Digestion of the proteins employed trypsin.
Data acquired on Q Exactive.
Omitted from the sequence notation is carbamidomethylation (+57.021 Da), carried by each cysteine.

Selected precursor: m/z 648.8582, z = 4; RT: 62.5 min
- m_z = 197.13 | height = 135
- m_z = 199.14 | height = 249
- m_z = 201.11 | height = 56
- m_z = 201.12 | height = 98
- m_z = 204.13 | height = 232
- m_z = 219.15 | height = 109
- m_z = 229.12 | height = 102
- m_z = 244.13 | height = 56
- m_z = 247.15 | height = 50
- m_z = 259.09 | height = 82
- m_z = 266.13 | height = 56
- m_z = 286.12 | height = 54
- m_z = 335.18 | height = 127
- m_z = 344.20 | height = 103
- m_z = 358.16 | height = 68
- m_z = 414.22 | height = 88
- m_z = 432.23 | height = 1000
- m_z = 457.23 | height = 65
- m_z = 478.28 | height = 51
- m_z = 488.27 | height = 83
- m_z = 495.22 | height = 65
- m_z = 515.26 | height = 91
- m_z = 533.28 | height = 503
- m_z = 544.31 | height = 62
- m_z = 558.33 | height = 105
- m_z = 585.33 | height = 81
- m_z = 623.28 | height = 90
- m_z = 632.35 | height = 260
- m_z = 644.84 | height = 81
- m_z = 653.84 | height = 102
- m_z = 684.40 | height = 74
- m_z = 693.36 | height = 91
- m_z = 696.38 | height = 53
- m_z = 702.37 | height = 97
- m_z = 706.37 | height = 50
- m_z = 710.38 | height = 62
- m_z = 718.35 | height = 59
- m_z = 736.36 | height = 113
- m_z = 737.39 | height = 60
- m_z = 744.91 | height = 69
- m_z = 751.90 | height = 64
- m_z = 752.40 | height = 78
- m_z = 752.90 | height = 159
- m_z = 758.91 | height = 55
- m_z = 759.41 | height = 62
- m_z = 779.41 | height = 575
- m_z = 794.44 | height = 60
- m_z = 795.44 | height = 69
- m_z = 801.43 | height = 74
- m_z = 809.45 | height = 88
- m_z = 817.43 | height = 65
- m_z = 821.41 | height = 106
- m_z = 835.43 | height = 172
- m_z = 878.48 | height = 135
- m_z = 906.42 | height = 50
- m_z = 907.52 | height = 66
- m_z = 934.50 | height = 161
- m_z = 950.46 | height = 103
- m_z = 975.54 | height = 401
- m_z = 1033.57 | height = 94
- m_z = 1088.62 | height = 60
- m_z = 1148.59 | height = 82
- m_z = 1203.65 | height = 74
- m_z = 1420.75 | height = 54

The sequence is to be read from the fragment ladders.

Precursor neutral mass is 2591.404 Da (m/z 648.8582, charge state 4+).

The y series goes from the C-terminus, and its starting value is water plus a proton (19.018):
y2 204.13: +185.11 = a gap that may be G + K (this step gives no order)
y3 335.18: +131.05 = M
y4 432.23: +97.05 = P
y5 533.28: +101.05 = T
y6 632.35: +99.07 = V
y7 779.41: +147.06 = F
y8 878.48: +99.07 = V
y9 975.54: +97.06 = P
y10 1088.62: +113.08 = L/I
y11 1203.65: +115.03 = D
The gap from the last y ion to the whole peptide (MH+) is 1388.76, which corresponds to unidentified residues

In the b series, reading runs from the N-terminus and begins at a proton (1.007):
b2 199.14: +198.13 = maybe V + V
b4 457.23: +258.09 = maybe E + E
b6 693.36: +236.13 = a gap that may be H + V (this step gives no order)
b7 821.41: +128.05 = Q
b8 934.50: +113.09 = L/I
b9 1033.57: +99.07 = V
b10 1148.59: +115.02 = D

From b 1148.59, y 1203.65 and the neutral mass: 241.18 = a gap that may be K + L/I (this step gives no order)

That gives [198.13][258.09][236.13]QLVD[241.18]DLPVFVTPM[185.11]; these steps do not settle the rest. Mass does not tell L from I, so L stands for either.

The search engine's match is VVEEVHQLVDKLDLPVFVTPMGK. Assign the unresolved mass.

Gap 198.13 -> VV (198.137)
Gap 258.09 -> EE (258.085)
Gap 236.13 -> VH (236.127)
Gap 241.18 -> KL (241.179)
Gap 185.11 -> GK (185.116)
Total: 2591.403 Da calculated, 2591.404 Da from the precursor.

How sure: very high, 99%
Peak identities:
internal PV: 197.13
b2+: 199.14
internal VT: 201.12
y2+: 204.13
internal VF-CO: 219.15
internal VE: 229.12
internal DK: 244.13
internal VF: 247.15
internal EE: 259.09
internal HQ: 266.13
internal PMG: 286.12
y3+: 335.18
internal PVF: 344.20
internal VEE: 358.16
y4-H2O+: 414.22
y4+: 432.23
b4+: 457.23
internal VHQL: 478.28
y9++: 488.27
internal EEVH: 495.22
y5-H2O+: 515.26
y5+: 533.28
internal PVFVT: 544.31
y6+: 632.35
b6+: 693.36
b13++: 752.90
y7+: 779.41
b14++: 809.45
b7+: 821.41
y8+: 878.48
b8+: 934.50
y9+: 975.54
b9+: 1033.57
y10+: 1088.62
b10+: 1148.59
y11+: 1203.65